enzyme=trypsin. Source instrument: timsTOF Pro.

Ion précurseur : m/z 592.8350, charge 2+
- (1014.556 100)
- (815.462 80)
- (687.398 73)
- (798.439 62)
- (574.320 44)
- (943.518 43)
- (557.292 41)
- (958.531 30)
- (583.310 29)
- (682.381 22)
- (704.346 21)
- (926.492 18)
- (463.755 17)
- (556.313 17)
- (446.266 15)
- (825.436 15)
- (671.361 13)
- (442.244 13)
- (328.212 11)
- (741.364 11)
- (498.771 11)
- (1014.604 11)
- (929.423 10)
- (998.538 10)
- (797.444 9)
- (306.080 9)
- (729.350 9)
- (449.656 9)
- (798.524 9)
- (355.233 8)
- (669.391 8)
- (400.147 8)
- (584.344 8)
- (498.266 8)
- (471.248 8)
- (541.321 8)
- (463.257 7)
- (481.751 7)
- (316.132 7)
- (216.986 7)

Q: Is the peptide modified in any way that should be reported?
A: No reportable modification.

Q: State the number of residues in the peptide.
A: A total of 11 residues.

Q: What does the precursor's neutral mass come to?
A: Neutral mass = 2 × (m/z − 1.00728) = 1183.655 Da.

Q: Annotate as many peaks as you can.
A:
* 574.32 = y(5)
* 687.40 = y(6) +L
* 815.46 = y(7) +Q
* 943.52 = y(8) +Q
* 1014.56 = y(9) +A
* 498.27 = b(5)
* 556.31 = y(5)-H2O
* 557.29 = y(5)-NH3
* 669.39 = y(6)-H2O
* 797.44 = y(7)-H2O
* 798.44 = y(7)-NH3
* 926.49 = y(8)-NH3
* 463.26 = y(8)-H2O^2+
* 463.76 = y(8)-NH3^2+

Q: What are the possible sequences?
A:
1) AVAQQLQEGLK: 99%

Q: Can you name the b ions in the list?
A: b5.

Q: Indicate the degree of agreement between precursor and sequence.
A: The error is -0.5 ppm relative to the theoretical m/z of 592.8353.

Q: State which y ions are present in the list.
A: y5, y6, y7, y8 and y9.

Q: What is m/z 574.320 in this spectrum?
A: m/z 574.320 represents y(5), namely the last 5 residues (QEGLK), charge 1+.